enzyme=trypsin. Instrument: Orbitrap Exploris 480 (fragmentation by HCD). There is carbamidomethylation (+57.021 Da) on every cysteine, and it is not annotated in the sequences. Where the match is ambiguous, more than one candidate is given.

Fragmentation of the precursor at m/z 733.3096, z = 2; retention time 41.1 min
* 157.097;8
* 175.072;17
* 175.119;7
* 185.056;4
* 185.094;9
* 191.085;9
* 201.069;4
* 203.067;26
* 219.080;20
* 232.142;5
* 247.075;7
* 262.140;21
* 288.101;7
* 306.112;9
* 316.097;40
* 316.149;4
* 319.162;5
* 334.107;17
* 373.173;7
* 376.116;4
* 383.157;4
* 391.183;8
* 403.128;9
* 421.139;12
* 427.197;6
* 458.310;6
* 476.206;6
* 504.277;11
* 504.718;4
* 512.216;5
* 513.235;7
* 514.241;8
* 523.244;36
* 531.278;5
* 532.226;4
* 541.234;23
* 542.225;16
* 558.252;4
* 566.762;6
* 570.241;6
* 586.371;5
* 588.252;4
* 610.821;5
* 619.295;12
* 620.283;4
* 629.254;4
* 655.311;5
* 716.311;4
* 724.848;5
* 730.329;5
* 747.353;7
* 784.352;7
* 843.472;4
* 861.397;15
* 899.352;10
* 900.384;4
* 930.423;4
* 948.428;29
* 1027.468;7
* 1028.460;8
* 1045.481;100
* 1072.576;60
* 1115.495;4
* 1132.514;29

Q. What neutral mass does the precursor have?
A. The m/z less the proton mass (1.00728), all multiplied by 2, is 1464.605 Da.

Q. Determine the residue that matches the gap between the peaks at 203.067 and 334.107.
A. Observed 131.040, residue mass 131.040, matched to methionine (M).

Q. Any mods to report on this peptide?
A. No, nothing to report.

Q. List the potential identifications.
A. DSMSPSNQDLEDK [99%]

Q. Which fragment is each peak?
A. int. SP-CO = 157.10, a2 = 175.07, b2-H2O = 185.06, int. SP = 185.09, int. SM-CO = 191.09, int. SM-H2O = 201.07, b2 = 203.07, int. SM = 219.08, y2 = 262.14, a3 = 306.11, b3-H2O = 316.10, b3 = 334.11, y3-H2O = 373.17, y3 = 391.18, b4-H2O = 403.13, b4 = 421.14, int. PSNQ = 427.20, y9-H2O++ = 514.24, y9++ = 523.24, int. PSNQD = 542.23, y10-NH3++ = 558.25, y10++ = 566.76, y5 = 619.30, y6-NH3 = 730.33, y6 = 747.35, y7 = 861.40, y8-H2O = 930.42, y8 = 948.43, y9-H2O = 1027.47, y9-NH3 = 1028.46, y9 = 1045.48, y10-NH3 = 1115.50, y10 = 1132.51

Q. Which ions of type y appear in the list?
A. y2, y3, y5, y6, y7, y8, y9 and y10.

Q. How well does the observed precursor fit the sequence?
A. Referenced to the computed m/z of 733.3092, the error is +0.5 ppm.